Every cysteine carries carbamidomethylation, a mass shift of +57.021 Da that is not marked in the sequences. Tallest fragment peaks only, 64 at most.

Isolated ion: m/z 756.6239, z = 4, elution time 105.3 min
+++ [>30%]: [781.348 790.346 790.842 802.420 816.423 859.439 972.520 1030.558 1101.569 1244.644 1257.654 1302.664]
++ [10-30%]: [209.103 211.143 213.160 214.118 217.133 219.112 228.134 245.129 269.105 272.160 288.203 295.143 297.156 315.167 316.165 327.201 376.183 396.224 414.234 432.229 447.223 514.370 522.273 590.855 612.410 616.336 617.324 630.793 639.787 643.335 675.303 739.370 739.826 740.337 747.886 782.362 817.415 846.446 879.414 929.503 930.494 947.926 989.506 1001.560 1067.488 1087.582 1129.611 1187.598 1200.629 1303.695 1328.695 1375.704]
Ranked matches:
1) HASATLGTHDASEAETPFAVTLAQGLAGGDK | probable, 90%
Formula: C129H203N37O47; Calculated mass: 3022.4632 Da; Mass error: +1.1 ppm; Explained intensity: 32%; Cleavages seen: 13 of 30; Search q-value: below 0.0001; Protein match: Ribosomal RNA small subunit methyltransferase E (Rmet_2983, Q1LJ20); Location: 59-89; Taxon: Cupriavidus metallidurans; Precursor neutral mass: 3022.466 Da; Order not shown by the fragments: H1-A2, S3-T8, H9-E13, P17-A19, A23-Q24, G25-L26, G28-K31
Ion assignments:
1030.558,y11
790.842,b16(2+) 13C
816.423,y9
781.348,b16-H2O(2+)
790.346,b16(2+)
739.826,b15(2+)
639.787,b13(2+)
617.324,y7
447.223,y5
376.183,y4
209.103,b2
675.303,b14(2+)
1129.611,y12
929.503,y10
316.165,int PFA
739.370,b8
272.160,int TLG
414.234,int TLAQ
630.793,b13-H2O(2+)
947.926,b19(2+)

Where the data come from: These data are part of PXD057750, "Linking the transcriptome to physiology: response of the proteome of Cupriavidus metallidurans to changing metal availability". Species: Cupriavidus metallidurans CH34. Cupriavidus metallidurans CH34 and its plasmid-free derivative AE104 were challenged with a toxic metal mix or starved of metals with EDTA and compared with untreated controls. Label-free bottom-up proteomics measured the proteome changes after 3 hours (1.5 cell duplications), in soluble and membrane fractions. Ultrasonication, ultracentrifugation into soluble and membrane fractions, SP3 digestion with trypsin/Lys-C, C18 cleanup; 180 min nanoLC gradient, Orbitrap Exploris 480 with FAIMS, label-free. The sample was digested using trypsin. MS instrument: Orbitrap Exploris 480 | fragmentation: HCD.